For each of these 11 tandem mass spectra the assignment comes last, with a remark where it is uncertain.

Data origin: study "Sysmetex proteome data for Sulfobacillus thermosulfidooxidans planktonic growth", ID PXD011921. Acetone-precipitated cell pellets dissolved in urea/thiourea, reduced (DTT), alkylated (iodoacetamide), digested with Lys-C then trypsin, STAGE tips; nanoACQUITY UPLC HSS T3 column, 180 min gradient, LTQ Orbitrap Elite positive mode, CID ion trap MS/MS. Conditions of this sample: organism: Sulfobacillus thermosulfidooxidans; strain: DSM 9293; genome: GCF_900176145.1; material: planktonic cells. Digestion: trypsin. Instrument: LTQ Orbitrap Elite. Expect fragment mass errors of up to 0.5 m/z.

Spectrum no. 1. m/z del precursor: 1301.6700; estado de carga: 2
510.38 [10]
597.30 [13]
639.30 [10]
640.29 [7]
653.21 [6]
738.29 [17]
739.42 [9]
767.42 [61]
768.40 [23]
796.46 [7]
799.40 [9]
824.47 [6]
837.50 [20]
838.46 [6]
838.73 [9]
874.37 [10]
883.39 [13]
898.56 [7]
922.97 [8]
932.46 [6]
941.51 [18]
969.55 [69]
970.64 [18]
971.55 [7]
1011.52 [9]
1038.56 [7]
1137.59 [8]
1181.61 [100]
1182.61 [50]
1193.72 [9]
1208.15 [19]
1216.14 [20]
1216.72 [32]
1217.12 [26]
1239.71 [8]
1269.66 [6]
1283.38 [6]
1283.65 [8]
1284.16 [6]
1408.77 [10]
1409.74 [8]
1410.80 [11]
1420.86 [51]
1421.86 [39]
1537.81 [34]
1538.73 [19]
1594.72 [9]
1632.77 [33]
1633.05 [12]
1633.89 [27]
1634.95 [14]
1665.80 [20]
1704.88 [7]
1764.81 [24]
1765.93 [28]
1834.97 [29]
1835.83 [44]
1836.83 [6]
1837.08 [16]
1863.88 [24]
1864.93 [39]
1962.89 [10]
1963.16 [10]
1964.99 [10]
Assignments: y4 510.38, y5 639.30, y6 738.29, y7 837.50, y10 1193.72, y12 1420.86, y14 1632.77, y16 1834.97, y21++ 1216.14, b7 767.42, b8 898.56, b9 969.55, b11 1181.61, b13 1408.77, b14 1537.81, b15 1665.80, b16 1764.81, b17 1863.88, b17++ 932.46, b18 1962.89, b15-H2O++ 824.47, a9 941.51, a10 1038.56, b7 isotope 768.40, y7 isotope 838.46, b9 isotope 970.64, b11 isotope 1182.61, b13 isotope 1409.74, y12 isotope 1421.86, b14 isotope 1538.73, b16 isotope 1765.93
First choice: AVPVREDMAPDLNEQVVVELYSK selected as M+1, probability 0.99

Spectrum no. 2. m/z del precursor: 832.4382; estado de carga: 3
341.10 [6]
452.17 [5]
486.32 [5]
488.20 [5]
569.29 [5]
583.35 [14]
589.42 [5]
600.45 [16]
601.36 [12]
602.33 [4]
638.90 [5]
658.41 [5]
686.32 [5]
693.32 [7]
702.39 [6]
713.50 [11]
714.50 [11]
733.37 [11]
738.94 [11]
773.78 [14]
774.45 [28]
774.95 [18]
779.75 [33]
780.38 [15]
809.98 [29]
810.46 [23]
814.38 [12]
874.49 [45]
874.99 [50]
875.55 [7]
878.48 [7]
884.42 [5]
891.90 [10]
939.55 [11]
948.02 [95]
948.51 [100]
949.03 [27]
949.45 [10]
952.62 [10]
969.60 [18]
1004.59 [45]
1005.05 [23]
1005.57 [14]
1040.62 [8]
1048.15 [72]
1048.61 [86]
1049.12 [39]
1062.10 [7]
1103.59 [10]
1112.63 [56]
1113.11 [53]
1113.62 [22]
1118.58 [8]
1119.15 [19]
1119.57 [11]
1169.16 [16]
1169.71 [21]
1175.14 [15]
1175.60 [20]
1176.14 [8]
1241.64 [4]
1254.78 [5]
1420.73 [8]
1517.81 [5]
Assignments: y4 486.32, y5 600.45, y6 713.50, y8 969.60, y13++ 738.94, y14++ 774.45, y15++ 809.98, y16++ 874.49, y17++ 948.02, y18++ 1004.59, y19++ 1048.15, y20++ 1112.63, y21++ 1169.16, b5 488.20, b14++ 714.50, b17++ 891.90, b20++ 1062.10, b21++ 1118.58, b22++ 1175.60, y8-NH3 952.62, y20-H2O++ 1103.59, b6-H2O or y5-NH3 583.35, b9 or b18++ 948.51
First choice: ASLESLFEAAAEGEVQQLNLLIK plus a sodium ion in place of a proton (+21.982 Da), site not determined, probability 0.90

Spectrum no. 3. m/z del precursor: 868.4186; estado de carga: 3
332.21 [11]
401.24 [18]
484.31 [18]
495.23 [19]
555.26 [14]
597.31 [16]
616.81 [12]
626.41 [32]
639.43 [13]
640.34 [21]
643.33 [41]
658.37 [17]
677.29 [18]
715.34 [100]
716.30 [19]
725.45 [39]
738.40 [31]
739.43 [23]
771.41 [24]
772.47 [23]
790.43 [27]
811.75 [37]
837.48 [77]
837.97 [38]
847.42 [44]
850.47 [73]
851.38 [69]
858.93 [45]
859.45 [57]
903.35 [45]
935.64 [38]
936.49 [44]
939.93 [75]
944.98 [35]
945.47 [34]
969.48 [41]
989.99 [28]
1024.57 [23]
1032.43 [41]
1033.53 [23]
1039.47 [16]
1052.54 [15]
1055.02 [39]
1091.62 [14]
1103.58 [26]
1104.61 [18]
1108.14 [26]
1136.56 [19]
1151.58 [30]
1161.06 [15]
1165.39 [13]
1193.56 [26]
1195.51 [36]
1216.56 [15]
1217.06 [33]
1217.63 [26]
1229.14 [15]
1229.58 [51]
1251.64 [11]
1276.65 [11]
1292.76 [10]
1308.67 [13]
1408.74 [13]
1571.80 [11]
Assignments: y3 332.21, y4 495.23, y5 658.37, y6 715.34, y8 903.35, y9 1032.43, y10 1195.51, y14++ 847.42, y16++ 939.93, y18++ 1039.47, y21++ 1217.06, b6 626.41, b7 725.45, b11 1151.58, b13 1408.74, b14 1571.80, b17++ 944.98, b19++ 1055.02, b20++ 1136.56, b21++ 1193.56, b22++ 1229.14, b12++ or y5-H2O 640.34, y6 isotope 716.30, y9 isotope 1033.53
First choice: AVLDQVVQGLQQQ[+0.9840]YEGMGYYNAK, probability 0.50; AVLDQVVQGLQQ[+0.9840]QYEGMGYYNAK, probability 0.25; AVLDQVVQ[+0.9840]GLQQQYEGMGYYNAK, probability 0.15

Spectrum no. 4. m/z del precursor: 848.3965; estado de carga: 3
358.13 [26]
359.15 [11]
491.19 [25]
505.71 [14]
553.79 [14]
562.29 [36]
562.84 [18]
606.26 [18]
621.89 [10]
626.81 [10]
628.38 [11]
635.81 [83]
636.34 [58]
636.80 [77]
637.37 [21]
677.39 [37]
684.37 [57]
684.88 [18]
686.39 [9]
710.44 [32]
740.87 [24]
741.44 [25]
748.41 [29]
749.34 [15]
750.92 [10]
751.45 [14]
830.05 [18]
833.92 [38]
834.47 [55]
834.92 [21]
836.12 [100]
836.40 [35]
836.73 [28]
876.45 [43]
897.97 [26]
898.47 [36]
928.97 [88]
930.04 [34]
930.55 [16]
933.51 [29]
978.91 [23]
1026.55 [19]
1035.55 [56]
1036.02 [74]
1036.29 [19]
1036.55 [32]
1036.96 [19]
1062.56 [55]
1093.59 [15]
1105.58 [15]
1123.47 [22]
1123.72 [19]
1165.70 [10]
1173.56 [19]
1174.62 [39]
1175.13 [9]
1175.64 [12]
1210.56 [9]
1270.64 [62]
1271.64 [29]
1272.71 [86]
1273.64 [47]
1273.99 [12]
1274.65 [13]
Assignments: y4 491.19, y5 606.26, y6 677.39, y7 748.41, y8 876.45, y9 1062.56, y11 1272.71, y12++ 710.44, b8++ 505.71, b9 1123.47, b9++ 562.29, b10 1270.64, b10++ 635.81, b11++ 684.37, b12++ 740.87, b13++ 833.92, b14++ 897.97, b15++ 933.51, b17++ 1026.55, b9-H2O 1105.58, y7 isotope 749.34, b10 isotope 1271.64, y11 isotope 1273.64
First choice: HENREENTLFPIWQAADNSDR selected as M+1, probability 0.99

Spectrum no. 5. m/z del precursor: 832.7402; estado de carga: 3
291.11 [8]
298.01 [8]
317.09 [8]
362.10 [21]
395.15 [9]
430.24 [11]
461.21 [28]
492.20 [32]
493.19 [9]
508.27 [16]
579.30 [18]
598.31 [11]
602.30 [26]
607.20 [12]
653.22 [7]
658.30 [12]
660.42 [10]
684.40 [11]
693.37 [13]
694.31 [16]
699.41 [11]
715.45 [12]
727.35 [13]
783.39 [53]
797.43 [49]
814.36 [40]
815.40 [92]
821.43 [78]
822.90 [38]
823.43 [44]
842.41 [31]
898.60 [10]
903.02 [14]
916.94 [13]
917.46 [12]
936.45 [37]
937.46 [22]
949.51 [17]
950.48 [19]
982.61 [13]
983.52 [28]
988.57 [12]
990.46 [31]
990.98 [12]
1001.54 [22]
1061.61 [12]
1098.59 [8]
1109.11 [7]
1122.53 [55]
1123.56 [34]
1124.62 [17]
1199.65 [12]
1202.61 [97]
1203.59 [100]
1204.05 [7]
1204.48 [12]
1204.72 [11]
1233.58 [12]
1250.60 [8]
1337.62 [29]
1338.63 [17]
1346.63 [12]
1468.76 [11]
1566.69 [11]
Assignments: y4 508.27, y5 579.30, y6 693.37, y7 821.43, y8 936.45, y9 1122.53, y10 1250.60, y11 1337.62, y12 1468.76, y13++ 783.39, y16++ 916.94, y17++ 990.46, y10-NH3 1233.58, y11-H2O++ 660.42, y14-H2O++ 822.90, b8-H2O 815.40, y8 isotope 937.46, y9 isotope 1123.56, y11 isotope 1338.63
First choice: TTEAIFGLPPMSQWDQNASVFR selected as M+1, probability 0.99

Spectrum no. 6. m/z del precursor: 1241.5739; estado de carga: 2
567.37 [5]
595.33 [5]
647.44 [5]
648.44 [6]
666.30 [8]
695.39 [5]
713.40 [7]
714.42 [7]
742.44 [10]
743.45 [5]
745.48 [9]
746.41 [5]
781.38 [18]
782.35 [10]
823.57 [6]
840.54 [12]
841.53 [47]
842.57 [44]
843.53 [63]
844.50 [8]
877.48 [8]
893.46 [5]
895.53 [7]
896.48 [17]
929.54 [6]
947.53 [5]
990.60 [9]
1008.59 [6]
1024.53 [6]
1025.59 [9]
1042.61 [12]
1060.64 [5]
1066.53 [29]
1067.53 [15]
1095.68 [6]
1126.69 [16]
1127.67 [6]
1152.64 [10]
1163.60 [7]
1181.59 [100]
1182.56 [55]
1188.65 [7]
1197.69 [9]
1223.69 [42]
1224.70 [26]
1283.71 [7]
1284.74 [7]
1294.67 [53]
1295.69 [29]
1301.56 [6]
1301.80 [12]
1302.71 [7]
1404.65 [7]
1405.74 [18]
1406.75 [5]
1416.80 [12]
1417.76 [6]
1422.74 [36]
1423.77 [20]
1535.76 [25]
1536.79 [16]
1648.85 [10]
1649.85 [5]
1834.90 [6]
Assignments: y7 781.38, y8 896.48, y10 1066.53, y11 1181.59, y12 1294.67, y13 1422.74, y14 1535.76, y15 1648.85, y17 1834.90, b7 648.44, b10 947.53, b11 1060.64, b12 1188.65, b13 1301.80, b14 1416.80, y11-H2O 1163.60, y13-H2O 1404.65, y13-NH3 1405.74, b10-H2O 929.54, b11-H2O 1042.61, b13-H2O 1283.71, b13-NH3 1284.74, y7 isotope 782.35, y10 isotope 1067.53, y11 isotope 1182.56, y12 isotope 1295.69, b13 isotope 1302.71, y13-NH3 isotope 1406.75, b14 isotope 1417.76, y13 isotope 1423.77, y14 isotope 1536.79, y15 isotope 1649.85
First choice: GETTASTGELLQLN[+0.9840]GLDSAGMMER, probability 0.90

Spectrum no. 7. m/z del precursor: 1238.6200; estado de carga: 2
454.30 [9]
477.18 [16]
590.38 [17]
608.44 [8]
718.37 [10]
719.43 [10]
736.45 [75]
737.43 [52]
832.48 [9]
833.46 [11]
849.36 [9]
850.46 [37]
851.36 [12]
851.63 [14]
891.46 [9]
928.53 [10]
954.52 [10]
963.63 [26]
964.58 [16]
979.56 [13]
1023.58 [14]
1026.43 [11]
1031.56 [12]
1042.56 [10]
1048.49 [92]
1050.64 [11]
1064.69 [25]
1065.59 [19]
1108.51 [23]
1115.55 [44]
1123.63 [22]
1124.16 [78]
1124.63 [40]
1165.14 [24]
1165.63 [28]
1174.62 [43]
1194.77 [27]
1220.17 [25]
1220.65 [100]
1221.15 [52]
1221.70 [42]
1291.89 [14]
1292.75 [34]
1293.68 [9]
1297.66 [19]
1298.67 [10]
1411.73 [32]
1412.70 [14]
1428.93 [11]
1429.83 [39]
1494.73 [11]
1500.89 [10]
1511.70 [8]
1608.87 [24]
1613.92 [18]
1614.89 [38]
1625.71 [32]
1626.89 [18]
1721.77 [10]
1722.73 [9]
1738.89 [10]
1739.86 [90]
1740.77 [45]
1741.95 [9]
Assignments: y4 454.30, y7 736.45, y8 850.46, y9 963.63, y10 1064.69, y12 1292.75, y13 1429.83, y14 1500.89, y16 1614.89, y20++ 979.56, y23++ 1124.16, b15 1411.73, b17 1625.71, b18 1739.86, b23++ 1108.51, b24++ 1165.14, y7-H2O 718.37, y7-NH3 719.43, y8-H2O 832.48, b16-H2O 1494.73, b17-NH3 1608.87, b18-H2O 1721.77, a9 or y8-NH3 833.46, y8 isotope 851.36, y9 isotope 964.58, y10 isotope 1065.59, y12 isotope 1293.68, b15 isotope 1412.70, b17 isotope 1626.89, b18-H2O isotope 1722.73, b18 isotope 1740.77
First choice: LDMASTGNAGGAHN[+0.9840]LTLNPGQGHLK selected as M+1, probability 0.70; LDMASTGNAGGAHNLTLN[+0.9840]PGQGHLK selected as M+1, probability 0.20

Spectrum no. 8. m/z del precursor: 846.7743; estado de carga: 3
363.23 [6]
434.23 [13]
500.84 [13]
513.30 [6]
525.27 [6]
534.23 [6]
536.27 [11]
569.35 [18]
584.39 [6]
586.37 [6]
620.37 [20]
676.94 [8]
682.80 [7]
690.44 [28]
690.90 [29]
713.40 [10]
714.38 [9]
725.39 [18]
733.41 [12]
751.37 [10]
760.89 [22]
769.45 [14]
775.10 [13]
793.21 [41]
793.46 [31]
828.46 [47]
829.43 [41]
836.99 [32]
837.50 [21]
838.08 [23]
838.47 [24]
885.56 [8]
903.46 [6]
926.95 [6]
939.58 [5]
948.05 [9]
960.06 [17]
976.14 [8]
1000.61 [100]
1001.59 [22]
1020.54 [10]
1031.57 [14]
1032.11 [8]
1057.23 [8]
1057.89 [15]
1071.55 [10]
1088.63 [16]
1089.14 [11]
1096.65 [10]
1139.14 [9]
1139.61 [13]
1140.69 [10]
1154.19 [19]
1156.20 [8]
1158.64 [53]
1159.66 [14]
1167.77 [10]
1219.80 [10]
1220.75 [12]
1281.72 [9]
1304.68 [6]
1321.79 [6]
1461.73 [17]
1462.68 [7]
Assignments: y3 363.23, y4 434.23, y5 620.37, y6 733.41, y9 1000.61, y9++ 500.84, y10 1071.55, y10++ 536.27, y11 1158.64, b6 569.35, b8 769.45, b11 1096.65, b12 1167.77, b12++ 584.39, b13 1281.72, b14++ 690.90, b20++ 960.06, b22++ 1088.63, b23++ 1154.19, b8-H2O 751.37, b15-H2O++ 725.39, y9 isotope 1001.59, y11 isotope 1159.66
First choice: AADPDVSLQ[+0.9840]VVANVSAPVALWAMGR, probability 0.90

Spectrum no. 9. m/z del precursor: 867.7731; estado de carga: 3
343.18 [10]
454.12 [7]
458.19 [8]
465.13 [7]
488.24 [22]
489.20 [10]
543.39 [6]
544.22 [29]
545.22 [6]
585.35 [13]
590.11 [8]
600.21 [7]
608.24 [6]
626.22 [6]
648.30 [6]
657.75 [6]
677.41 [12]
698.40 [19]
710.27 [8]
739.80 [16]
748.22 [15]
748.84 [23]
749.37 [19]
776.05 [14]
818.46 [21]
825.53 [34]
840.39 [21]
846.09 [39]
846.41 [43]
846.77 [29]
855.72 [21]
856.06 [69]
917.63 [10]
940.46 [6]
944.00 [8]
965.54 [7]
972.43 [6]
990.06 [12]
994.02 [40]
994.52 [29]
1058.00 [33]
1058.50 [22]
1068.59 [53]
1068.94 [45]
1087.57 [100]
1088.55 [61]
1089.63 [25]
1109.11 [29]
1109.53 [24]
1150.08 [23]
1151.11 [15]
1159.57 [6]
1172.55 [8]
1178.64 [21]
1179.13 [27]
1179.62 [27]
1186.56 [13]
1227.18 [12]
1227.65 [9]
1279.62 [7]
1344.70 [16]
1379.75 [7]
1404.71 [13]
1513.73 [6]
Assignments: y4 488.24, y10 1087.57, y10++ 544.22, y11 1186.56, y13 1344.70, y18++ 940.46, y21++ 1068.59, y22++ 1150.08, y23++ 1178.64, y24++ 1227.18, b4 465.13, b13++ 657.75, b15 1513.73, y9-H2O 972.43, b13-H2O++ 648.30, b15-NH3++ or b15-H2O++ 748.84, y4 isotope 489.20, y10 isotope 1088.55
First choice: M[+15.9949]PGYGTVNLGLHGTVPMQGSVPMLK selected as M+1, probability 0.75; MP[+15.9949]GYGTVNLGLHGTVPMQGSVPMLK selected as M+1, probability 0.20

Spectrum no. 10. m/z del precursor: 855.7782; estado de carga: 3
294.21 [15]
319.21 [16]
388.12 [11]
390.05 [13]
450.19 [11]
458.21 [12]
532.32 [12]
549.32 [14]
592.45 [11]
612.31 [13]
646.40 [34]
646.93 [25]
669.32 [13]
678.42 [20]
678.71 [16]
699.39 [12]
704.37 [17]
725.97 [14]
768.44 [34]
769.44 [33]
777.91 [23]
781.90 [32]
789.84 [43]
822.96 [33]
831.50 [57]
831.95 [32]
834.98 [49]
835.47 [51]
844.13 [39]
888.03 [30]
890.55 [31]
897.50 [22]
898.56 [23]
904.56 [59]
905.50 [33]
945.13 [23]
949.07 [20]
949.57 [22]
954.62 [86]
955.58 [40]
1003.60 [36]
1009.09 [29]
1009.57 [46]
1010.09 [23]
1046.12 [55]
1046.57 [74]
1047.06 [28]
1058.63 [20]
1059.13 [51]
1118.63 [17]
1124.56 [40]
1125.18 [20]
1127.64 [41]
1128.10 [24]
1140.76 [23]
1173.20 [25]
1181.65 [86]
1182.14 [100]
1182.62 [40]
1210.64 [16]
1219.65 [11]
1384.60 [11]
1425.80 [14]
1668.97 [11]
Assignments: y3 319.21, y4 450.19, y5 549.32, y6 678.42, y8 904.56, y9 1003.60, y10 1140.76, y15 1668.97, y15++ 834.98, y17++ 949.07, y19++ 1046.12, y20++ 1127.64, y21+++ 789.84, b5 532.32, b6 669.32, b7 768.44, b8 897.50, b13 1425.80, b14++ 781.90, b15++ 831.50, b16++ 888.03, b16+++ 592.45, b19++ 1058.63, b20++ 1124.56, b21++ 1181.65, y20-H2O++ 1118.63, b3-H2O 294.21, b13-H2O++ 704.37, y8 isotope 905.50
First choice: TPIYGHVEPGLFNHVILEVMN[+0.9840]GK, probability 0.95

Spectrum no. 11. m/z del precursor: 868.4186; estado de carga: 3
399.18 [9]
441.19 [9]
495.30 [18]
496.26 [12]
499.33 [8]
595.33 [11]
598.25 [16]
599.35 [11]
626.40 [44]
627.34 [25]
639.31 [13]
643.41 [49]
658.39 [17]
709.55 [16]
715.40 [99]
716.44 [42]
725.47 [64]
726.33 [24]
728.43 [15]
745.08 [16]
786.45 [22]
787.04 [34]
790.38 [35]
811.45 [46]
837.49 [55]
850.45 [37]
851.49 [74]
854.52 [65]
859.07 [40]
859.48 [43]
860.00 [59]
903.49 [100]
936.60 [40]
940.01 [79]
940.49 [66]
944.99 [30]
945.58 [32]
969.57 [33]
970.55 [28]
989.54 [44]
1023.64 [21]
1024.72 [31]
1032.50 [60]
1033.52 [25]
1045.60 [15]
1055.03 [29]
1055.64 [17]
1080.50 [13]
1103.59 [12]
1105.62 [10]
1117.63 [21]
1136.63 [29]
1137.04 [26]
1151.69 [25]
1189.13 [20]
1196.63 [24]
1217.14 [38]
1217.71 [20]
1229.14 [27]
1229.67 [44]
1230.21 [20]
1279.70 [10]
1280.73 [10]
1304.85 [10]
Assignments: y4 495.30, y5 658.39, y6 715.40, y8 903.49, y9 1032.50, y13++ 790.38, y16++ 940.01, y17++ 989.54, y21++ 1217.14, b4 399.18, b6 626.40, b7 725.47, b8 854.52, b10 1024.72, b14++ 786.45, b17++ 944.99, b19++ 1055.03, b20++ 1136.63, b22++ 1229.14, y20-H2O++ 1151.69, b8-NH3 837.49, a5 499.33, y6 isotope 716.44, y9 isotope 1033.52
First choice: AVLDQVVQ[+0.9840]GLQQQYEGMGYYNAK, probability 0.50; AVLDQVVQGLQQ[+0.9840]QYEGMGYYNAK, probability 0.20; AVLDQVVQGLQQQ[+0.9840]YEGMGYYNAK, probability 0.20; AVLDQVVQGLQ[+0.9840]QQYEGMGYYNAK, probability 0.10